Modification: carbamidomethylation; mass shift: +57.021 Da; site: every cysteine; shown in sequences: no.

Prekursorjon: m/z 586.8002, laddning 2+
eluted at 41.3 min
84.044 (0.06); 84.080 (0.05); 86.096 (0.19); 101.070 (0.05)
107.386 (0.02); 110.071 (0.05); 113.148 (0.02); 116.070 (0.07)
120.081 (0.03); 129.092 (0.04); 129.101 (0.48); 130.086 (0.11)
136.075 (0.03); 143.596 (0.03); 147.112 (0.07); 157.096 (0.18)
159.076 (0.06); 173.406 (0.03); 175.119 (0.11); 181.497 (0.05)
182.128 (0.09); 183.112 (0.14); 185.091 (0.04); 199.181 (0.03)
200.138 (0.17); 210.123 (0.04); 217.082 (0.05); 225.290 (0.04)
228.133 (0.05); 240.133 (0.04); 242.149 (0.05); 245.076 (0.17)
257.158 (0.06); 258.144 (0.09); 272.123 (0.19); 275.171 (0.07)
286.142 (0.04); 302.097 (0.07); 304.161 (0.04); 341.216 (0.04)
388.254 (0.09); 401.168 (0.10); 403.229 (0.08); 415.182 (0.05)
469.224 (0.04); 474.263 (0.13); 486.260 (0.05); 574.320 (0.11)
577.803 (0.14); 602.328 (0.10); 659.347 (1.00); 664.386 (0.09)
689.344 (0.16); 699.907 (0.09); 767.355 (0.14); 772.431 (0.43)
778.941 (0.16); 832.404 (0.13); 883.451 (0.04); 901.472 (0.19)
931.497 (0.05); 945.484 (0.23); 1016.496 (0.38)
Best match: GVDELGQAVER 99%
Mods: none
Theoretical neutral mass: 1171.5833 Da
Mass error: +2.2 ppm
Backbone bonds with an ion: 9 of 10
Taxon: Toxoplasma gondii
Neutral mass: 1171.586 Da
Residues whose order the peaks leave open: G1-V2
Ions assigned: 84.044: Imm-E-H2O, 86.096: Imm-L/I, 101.070: Imm-Q, 129.101: a2, 157.096: b2, 175.119: y1, 217.082: int. DE-CO, 245.076: int. DE, 272.123: b3, 304.161: y2, 401.168: b4, 403.229: y3, 415.182: int. DELG, 474.263: y4, 602.328: y5, 659.347: y6, 772.431: y7, 901.472: y8, 1016.496: y9

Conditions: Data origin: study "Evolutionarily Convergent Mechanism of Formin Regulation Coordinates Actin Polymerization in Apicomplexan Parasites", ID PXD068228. The sample derives from Toxoplasma gondii ME49. Recorded for this sample: strain: ME49; extract: in-gel tryptic digest. The enzyme used for digestion was trypsin. Instrument used: Orbitrap Eclipse.